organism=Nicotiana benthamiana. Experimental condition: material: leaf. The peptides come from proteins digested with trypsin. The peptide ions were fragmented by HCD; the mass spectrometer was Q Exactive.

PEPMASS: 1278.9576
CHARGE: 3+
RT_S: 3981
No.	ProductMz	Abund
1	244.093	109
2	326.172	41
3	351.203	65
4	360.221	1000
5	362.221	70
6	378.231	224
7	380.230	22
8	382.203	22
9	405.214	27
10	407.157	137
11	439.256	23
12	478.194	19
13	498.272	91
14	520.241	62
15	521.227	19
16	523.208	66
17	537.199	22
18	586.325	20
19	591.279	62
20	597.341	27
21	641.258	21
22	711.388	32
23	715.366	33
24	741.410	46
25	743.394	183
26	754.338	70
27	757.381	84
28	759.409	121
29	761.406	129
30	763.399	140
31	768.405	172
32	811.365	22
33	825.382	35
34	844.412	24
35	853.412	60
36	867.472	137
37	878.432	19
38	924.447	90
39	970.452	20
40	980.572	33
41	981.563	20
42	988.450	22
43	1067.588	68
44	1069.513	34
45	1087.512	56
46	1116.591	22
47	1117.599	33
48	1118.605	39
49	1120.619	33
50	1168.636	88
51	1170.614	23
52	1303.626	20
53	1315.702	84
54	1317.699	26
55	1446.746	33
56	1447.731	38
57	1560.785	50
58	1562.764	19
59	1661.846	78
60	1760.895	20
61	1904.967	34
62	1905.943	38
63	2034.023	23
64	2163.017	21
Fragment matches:
m/z 351.203: y3 +GFK
m/z 498.272: y4 +F
m/z 597.341: y5 +V
m/z 711.388: y6 +N
m/z 768.405: y7 +G
m/z 867.472: y8 +V
m/z 1067.588: y10 +SI
m/z 1168.636: y11 +T
m/z 1315.702: y12 +F
m/z 1446.746: y13 +M
m/z 1560.785: y14 +N
m/z 1661.846: y15 +T
m/z 1760.895: y16 +V
m/z 1904.967: y18 +GS
m/z 244.093: b2 +DQ
m/z 407.157: b3 +Y
m/z 520.241: b4 +I
m/z 591.279: b5 +A
m/z 754.338: b6 +Y
m/z 853.412: b7 +V
m/z 924.447: b8 +A
m/z 1087.512: b9 +Y
m/z 715.366: y13-NH3++
m/z 326.172: int PLD
m/z 405.214: int QYI
m/z 439.256: int PLDL
m/z 586.325: int PLDLF
Suggested sequence: DQYIAYVAYPLDLFEEGSVTNMFTSIVGNVFGFK [0.99]
Modified residues: none; Molecular formula: C180H260N38O53S; Calculated monoisotopic mass: 3833.8539 Da; Intensity explained: 39%; Cleavages seen: 22 of 33; Measured neutral mass: 3833.851 Da; Order not shown by the fragments: D1-Q2, P10-E16, G17-S18, S25-I26, G32-K34